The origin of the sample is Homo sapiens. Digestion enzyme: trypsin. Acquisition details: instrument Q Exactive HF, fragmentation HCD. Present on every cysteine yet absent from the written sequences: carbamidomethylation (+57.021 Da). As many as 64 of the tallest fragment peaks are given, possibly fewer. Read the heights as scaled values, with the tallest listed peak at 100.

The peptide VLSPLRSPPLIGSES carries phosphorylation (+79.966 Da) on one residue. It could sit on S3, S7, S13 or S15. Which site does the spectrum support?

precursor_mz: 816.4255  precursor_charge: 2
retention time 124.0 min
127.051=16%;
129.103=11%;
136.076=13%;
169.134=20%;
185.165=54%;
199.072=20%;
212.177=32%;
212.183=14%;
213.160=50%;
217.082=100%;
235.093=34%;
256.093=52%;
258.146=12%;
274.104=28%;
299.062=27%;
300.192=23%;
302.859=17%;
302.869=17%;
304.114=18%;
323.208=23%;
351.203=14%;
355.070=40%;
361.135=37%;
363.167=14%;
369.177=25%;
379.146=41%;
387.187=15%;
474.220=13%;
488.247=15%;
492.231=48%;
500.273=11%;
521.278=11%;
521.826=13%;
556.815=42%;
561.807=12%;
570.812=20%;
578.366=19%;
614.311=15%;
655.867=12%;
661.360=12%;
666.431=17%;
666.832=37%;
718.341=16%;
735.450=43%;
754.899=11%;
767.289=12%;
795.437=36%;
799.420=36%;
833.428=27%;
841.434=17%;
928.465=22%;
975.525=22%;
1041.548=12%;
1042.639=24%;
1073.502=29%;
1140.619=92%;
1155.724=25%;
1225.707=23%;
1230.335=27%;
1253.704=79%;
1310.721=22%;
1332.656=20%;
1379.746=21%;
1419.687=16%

S7 carries the modification: VLSPLRS(+79.97)PPLIGSES. Ion evidence (b3 at 300.192, y12(2+) at 666.832 and y12 at 1332.656) fits S7, not S3. When tested against y5 at 492.231, b10 at 1140.619 and b11 at 1253.704, the placement at S7 holds and the placement at S13 does not. Ion evidence (y5 at 492.231, b10 at 1140.619 and b11 at 1253.704) fits S7, not S15.

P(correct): 99%
Ions assigned: y2 +ES 235.093, y4 +GS 379.146, y5 +I 492.231, y8 +PPL 799.420, y12 1332.656, y12(2+) 666.832, y13 +S 1419.687, b2 +VL 213.160, b3 +S 300.192, b6 +PLR 666.431, b7 +S(+79.97) 833.428, b10 +PPL 1140.619, b10(2+) 570.812, b11 +I 1253.704, b12 +G 1310.721, b12(2+) 655.867, y2-H2O 217.082, y3-H2O 304.114, y4-H2O 361.135, y5-H2O 474.220, y13-H3PO4(2+) 661.360, b7-H3PO4 735.450, b10-H3PO4 1042.639, b10-H3PO4(2+) 521.826, b10-H2O(2+) 561.807, b11-H3PO4 1155.724, b11-H3PO4(2+) 578.366, b13-H2O 1379.746, b14-H2O(2+) 754.899, a2 185.165, a11 1225.707, int(GSE-H2O) 256.093, int(IGS) 258.146, int(GSE) 274.104, int(IGSE) 387.187